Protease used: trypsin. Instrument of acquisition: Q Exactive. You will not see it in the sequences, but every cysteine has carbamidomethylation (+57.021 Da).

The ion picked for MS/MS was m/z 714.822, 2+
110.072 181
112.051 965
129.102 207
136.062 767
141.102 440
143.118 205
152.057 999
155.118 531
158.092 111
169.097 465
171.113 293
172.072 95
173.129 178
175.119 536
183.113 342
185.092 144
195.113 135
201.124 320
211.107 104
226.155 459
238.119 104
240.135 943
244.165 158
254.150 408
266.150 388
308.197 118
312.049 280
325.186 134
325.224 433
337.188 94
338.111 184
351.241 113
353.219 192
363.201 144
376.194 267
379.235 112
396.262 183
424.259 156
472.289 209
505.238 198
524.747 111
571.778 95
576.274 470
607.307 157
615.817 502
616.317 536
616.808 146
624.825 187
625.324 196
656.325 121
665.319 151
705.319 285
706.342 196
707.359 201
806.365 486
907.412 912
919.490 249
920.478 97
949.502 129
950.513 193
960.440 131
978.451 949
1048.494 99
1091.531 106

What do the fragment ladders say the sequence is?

The precursor appears at m/z 714.822 with charge 2+; its neutral mass is 1427.629 Da.

Reading from the C-terminal end, the y series starts at water plus a proton (19.018):
y1 175.119: +156.101 = R
y3 376.194: +201.075 = a gap that may be N + S (this step gives no order)
y4 505.238: +129.044 = E
y5 576.274: +71.036 = A
y6 705.319: +129.045 = E
y7 806.365: +101.046 = T
y8 907.412: +101.047 = T
y9 978.451: +71.039 = A
y10 1091.531: +113.080 = L/I
The whole peptide (MH+) lies 337.11 above the last y ion, matching a stretch that the mass alone does not identify

b ladder from the N-terminus, baseline proton = 1.007:
b2 171.113: +170.106 = a gap that may be A + V, or G + L/I (this step gives no order)
b3 338.111: +166.998 = S(+79.97)

Reading, N- to C-terminus: (170.106 Da)S(+79.97)LATTEAE(201.075 Da)R (unresolved stretches are given as masses). I and L are not distinguished.

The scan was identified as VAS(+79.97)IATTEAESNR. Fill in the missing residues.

170.106 Da is VA, whose residues add up to 170.106.
201.075 Da is SN, whose residues add up to 201.075.
The whole peptide comes to 1427.629 Da, against 1427.629 measured.

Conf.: 99%
Labelled peaks:
175.119: y1
376.194: y3
505.238: y4
576.274: y5
705.319: y6
806.365: y7
907.412: y8
978.451: y9
1091.531: y10
171.113: b2
338.111: b3
158.092: y1-NH3
960.440: y9-H2O
240.135: b3-H3PO4
353.219: b4-H3PO4
424.259: b5-H3PO4
143.118: a2